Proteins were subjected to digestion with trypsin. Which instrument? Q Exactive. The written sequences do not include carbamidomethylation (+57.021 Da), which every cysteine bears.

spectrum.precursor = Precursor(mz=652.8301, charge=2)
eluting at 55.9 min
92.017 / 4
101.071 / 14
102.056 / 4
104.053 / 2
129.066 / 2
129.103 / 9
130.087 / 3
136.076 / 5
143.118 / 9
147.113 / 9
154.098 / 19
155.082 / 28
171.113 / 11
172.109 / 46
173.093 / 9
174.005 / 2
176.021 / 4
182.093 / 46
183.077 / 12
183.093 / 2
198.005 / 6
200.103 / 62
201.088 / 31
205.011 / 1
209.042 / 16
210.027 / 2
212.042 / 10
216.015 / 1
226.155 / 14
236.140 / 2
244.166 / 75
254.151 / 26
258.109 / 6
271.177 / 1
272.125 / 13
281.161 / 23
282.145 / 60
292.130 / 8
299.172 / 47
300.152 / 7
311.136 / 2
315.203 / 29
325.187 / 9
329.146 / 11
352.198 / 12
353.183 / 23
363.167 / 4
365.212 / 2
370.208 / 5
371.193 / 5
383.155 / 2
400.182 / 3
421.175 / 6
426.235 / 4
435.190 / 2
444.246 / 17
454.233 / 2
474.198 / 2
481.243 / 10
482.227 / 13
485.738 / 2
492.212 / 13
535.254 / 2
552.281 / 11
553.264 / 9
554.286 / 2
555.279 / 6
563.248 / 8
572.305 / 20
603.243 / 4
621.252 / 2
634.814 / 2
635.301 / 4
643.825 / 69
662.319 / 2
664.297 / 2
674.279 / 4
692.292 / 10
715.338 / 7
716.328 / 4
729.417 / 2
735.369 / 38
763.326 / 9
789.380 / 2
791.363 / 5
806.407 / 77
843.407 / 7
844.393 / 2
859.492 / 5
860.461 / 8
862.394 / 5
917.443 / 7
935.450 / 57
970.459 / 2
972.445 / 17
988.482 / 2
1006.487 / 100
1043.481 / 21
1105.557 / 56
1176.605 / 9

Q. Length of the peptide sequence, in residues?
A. The peptide has 12 residues.

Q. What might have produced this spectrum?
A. QAVAEAYQEAPK
P(correct): 0.99
Alternatives: none in contention

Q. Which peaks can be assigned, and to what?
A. y1 (147.11) | y2 (244.17) | y3 (315.20) | y4 (444.25) | y5 (572.31) | y6 (735.37) | y7 (806.41) | y8 (935.45) | y9 (1006.49) | y10 (1105.56) | b2 (200.10) | b3 (299.17) | b4 (370.21) | y1-H2O (129.10) | y1-NH3 (130.09) | y2-H2O (226.16) | y4-H2O (426.24) | y5-NH3 (555.28) | y7-NH3 (789.38) | y8-H2O (917.44) | y9-H2O (988.48) | b2-H2O (182.09) | b2-NH3 (183.08) | b3-H2O (281.16) | b3-NH3 (282.15) | b4-H2O (352.20) | b4-NH3 (353.18) | b5-H2O (481.24) | b5-NH3 (482.23) | b6-H2O (552.28) | b6-NH3 (553.26) | b7-H2O (715.34) | b7-NH3 (716.33) | b8-H2O (843.41) | b8-NH3 (844.39) | b9-H2O (972.45) | b10-H2O (1043.48) | a1 (101.07) | a2 (172.11) | a3 (271.18) | prec-H2O++ (643.83) | internal AV-CO (143.12) | internal AV (171.11) | internal AE-CO (173.09) | internal AE (201.09) | internal QE (258.11) | internal AEA (272.13) | internal YQ (292.13) | internal QEA-H2O (311.14) | internal QEA (329.15) | internal AYQ (363.17) | internal AVAE (371.19) | internal YQE (421.18) | internal AEAY (435.19) | internal EAYQ (492.21) | Imm-E (102.06) | Imm-Y (136.08)

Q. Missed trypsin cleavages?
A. No.